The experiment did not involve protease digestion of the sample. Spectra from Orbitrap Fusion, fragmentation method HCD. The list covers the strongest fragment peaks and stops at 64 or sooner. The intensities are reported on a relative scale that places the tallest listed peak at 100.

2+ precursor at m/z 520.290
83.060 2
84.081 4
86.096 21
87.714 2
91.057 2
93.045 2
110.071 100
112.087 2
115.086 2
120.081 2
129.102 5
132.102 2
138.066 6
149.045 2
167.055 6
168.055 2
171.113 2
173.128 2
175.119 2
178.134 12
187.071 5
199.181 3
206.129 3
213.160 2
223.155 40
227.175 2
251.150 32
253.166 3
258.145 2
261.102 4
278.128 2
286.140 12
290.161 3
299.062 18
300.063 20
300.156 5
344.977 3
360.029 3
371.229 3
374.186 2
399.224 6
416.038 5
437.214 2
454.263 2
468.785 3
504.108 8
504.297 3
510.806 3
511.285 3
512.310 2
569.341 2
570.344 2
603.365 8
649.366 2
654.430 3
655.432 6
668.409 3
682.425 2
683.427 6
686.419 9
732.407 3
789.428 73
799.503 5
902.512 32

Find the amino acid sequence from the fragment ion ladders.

Precursor at m/z 520.290 and 2+, hence neutral mass 1038.565 Da.

Stepping through the y ions from the C-terminus, beginning from water plus a proton (19.018):
y2 278.128: +259.110 = a gap that could be C + R, or M + Q
y4 504.297: +226.169 = perhaps L/I + L/I
y5 603.365: +99.068 = V
y6 732.407: +129.042 = E
y7 789.428: +57.021 = G
y8 902.512: +113.084 = L/I
From the end of the y ladder to the whole peptide (MH+): 137.06 = H

b series from the N-terminal end, starting value H+ (1.007):
b2 251.150: +250.143 = a gap that could be H + L/I
b 437.214: +186.064 = a gap that could be W, or A + D, or E + G
b 649.366: +212.152 = a gap that could be L/I + V
What remains between the final b ion and the whole peptide (MH+, less water)? 372.20 = a gap of unknown composition

Joining the ladders at b 649.366 and y 504.297: 113.08 = L/I
Joining the ladders at b 649.366 and y 278.128: 113.09 = L/I

These singly charged ions give only part of the sequence: HLGEVLL<gap 259.110>. Any L could be I.

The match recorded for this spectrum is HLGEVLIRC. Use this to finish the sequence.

The gap of 259.110 is RC, calculated 259.110.
Peptide mass: 1038.564 Da (calculated).

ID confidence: confident, 99%
Identified fragments:
- imm. L/I, 86.096
- imm. H, 110.071
- imm. R-NH3, 112.087
- int(LG), 171.113
- int(GE), 187.071
- int(LI-CO), 199.181
- int(VL), 213.160
- a2, 223.155
- int(LI), 227.175
- b2, 251.150
- y2-NH3, 261.102
- y2, 278.128
- int(GEV), 286.140
- b3-H2O, 290.161
- int(LGE), 300.156
- y3-NH3, 374.186
- int(LGEV), 399.224
- b4, 437.214
- y4, 504.297
- precursor-H2O^2+, 511.285
- y5, 603.365
- b6, 649.366
- y6, 732.407
- y7, 789.428
- y8, 902.512